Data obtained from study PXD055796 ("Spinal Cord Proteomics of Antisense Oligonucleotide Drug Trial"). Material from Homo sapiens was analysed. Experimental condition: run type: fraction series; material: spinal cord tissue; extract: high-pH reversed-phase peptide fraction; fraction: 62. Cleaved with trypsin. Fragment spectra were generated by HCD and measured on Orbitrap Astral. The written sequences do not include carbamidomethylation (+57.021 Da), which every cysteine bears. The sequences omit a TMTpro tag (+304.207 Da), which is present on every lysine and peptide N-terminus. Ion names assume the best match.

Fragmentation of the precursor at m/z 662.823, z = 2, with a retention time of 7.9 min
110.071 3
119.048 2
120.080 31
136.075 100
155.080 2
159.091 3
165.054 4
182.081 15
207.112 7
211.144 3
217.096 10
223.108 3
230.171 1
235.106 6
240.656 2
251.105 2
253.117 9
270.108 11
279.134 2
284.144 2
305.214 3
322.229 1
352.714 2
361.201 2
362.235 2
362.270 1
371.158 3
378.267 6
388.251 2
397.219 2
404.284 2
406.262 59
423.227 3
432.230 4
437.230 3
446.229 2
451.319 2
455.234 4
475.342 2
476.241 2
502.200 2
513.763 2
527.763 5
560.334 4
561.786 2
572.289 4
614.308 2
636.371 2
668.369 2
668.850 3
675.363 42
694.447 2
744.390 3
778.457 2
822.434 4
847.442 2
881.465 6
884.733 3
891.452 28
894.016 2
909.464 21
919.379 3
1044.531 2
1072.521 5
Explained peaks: 182.081 (y1 +Y), 253.117 (y2 +A), 919.379 (y8), 406.262 (b1 +T), 560.334 (b3 +PG), 675.363 (b4 +D), 822.434 (b5 +F), 909.464 (b6 +S), 1072.521 (b7 +Y), 235.106 (y2-H2O), 891.452 (b6-H2O), 378.267 (a1), 881.465 (a6), 1044.531 (a7), 155.080 (int(PG)), 270.108 (int(PGD)), 120.080 (F immonium), 136.075 (Y immonium), 305.214 (tag ion)
Assignment: TPGDFSYAY
Reliability: 99%
Alternative assignments: nothing close
Formula: C56[13C]7H86N10[15N]2O19
Theoretical neutral mass: 1323.6308 Da
Share of listed intensity explained: 75%
Protein match: Microtubule-associated protein 1B (MAP1B, P46821)
Location: 1864-1872
Taxon: Homo sapiens
Termini: one end was not made by the enzyme
Order taken from the database: P2-G3